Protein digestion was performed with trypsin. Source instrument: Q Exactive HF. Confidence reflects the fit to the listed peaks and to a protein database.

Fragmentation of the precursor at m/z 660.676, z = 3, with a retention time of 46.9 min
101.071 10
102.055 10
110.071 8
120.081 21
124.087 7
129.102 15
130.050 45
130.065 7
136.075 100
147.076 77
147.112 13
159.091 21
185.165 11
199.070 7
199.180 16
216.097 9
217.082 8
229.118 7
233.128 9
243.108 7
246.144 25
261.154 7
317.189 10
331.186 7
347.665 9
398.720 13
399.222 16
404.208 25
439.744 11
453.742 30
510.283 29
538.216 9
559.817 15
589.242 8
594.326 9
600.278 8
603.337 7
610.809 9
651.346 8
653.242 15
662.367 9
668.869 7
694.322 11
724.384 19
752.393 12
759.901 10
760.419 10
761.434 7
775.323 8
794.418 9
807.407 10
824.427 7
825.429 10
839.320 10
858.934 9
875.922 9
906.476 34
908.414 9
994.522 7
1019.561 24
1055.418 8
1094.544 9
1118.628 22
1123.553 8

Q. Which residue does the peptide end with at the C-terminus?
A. That is glutamine (Q).

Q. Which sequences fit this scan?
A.
1) DRLHGDLVIVSNQASEVQ (prob. 0.99)

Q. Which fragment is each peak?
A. {"147.076": "y1", "246.144": "y2", "694.322": "b6", "347.665": "b6 2+", "807.407": "b7", "404.208": "b7 2+", "906.476": "b8", "453.742": "b8 2+", "1019.561": "b9", "510.283": "b9 2+", "1118.628": "b10", "559.817": "b10 2+", "603.337": "b11 2+", "724.384": "b13 2+", "759.901": "b14 2+", "130.050": "y1-NH3", "229.118": "y2-NH3", "594.326": "b11-H2O 2+", "651.346": "b12-H2O 2+", "794.418": "b15-H2O 2+", "858.934": "b16-H2O 2+", "199.070": "int(SE-H2O)", "217.082": "int(SE)", "243.108": "int(NQ)", "101.071": "Imm-Q", "102.055": "Imm-E", "110.071": "Imm-H"}

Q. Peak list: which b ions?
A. b6, b7, b8, b9, b10, b11, b13 and b14.

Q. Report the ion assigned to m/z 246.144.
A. The signal at m/z 246.144 corresponds to y2, namely the last 2 residues (VQ), charge 1+.